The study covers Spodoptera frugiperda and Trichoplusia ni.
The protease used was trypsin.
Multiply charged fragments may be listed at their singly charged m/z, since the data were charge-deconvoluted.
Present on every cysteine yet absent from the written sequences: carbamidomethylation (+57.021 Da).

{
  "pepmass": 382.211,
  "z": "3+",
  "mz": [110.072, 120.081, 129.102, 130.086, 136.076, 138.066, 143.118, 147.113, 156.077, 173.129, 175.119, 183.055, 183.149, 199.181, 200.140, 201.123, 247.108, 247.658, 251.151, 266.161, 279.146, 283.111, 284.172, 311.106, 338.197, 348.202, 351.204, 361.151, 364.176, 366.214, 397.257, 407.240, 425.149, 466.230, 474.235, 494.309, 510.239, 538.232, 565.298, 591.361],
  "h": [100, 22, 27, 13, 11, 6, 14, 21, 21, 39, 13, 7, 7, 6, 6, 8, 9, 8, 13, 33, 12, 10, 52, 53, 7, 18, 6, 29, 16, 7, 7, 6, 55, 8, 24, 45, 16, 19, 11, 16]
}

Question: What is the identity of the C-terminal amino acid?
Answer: Lysine (K).

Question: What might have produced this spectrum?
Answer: M[Oxidation]YNILPIHK (confidence 99%)

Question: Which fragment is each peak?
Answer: immonium H (110.07), y1-H2O (129.10), y1-NH3 (130.09), immonium Y (136.08), y1 (147.11), b2-CH4SO (247.11), y4(2+) (247.66), internal-IH (251.15), y2-H2O (266.16), a2 (283.11), y2 (284.17), b2 (311.11), internal-PIH (348.20), b3-CH4SO (361.15), y3 (397.26), b3 (425.15), b4-CH4SO (474.24), y4 (494.31), a4 (510.24), b4 (538.23)

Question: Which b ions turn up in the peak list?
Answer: b2, b3 and b4.

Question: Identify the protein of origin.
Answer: Transmembrane GTPase Marf (LOC118267178, A0A9R0D1H1, Spodoptera frugiperda), residues 506 to 514; it is shared, with other genes numbering 1.

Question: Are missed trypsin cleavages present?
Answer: There are none.

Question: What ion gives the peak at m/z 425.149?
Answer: At m/z 425.149 the ion is b3, which denotes the first 3 residues (MYN), charge 1+.